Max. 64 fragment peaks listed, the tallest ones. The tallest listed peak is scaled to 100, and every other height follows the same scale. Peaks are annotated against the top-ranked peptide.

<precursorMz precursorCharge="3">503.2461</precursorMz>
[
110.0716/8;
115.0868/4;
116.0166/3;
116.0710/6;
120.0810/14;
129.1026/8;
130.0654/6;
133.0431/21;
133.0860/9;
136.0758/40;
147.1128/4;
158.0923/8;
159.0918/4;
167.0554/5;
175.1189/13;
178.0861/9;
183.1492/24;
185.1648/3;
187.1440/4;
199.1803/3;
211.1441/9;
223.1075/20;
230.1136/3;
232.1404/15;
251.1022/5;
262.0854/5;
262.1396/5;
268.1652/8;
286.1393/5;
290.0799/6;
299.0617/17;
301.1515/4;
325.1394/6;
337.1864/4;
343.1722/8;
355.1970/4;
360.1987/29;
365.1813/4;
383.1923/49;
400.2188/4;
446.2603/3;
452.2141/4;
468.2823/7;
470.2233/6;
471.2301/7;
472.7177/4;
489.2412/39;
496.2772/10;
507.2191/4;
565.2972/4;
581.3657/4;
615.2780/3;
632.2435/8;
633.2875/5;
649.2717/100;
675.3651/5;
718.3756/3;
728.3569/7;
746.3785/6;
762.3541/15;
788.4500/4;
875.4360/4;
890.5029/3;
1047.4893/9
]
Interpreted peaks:
133.0431,C(cam) immonium
136.0758,Y immonium
158.0923,y1-NH3
175.1189,y1
183.1492,internal PL-CO
211.1441,internal PL
223.1075,a2
232.1404,y2
251.1022,b2
262.0854,internal C(cam)E-CO
268.1652,internal PLG
286.1393,internal LGD
290.0799,internal C(cam)E
325.1394,y5++
343.1722,y3-NH3
355.1970,internal SPLG
360.1987,y3
383.1923,internal PLGD
471.2301,y4-H2O
489.2412,y4
496.2772,internal PLGDL
615.2780,b6-H2O
632.2435,y5-NH3
633.2875,b6
649.2717,y5
718.3756,a7
728.3569,b7-H2O
746.3785,b7
762.3541,y6
875.4360,y7
1047.4893,y9
Suggested sequence: YSPLGDLLC(cam)EQGR 99%
Monoisotopic mass: 1506.7137 Da; Bond coverage: 9 of 12; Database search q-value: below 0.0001; Neutral mass: 1506.716 Da

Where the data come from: Sample: Dicentrarchus labrax. Experimental condition: material: liver; time: 85 days of feeding. Digestion protease: trypsin. Instrument of acquisition: Q Exactive.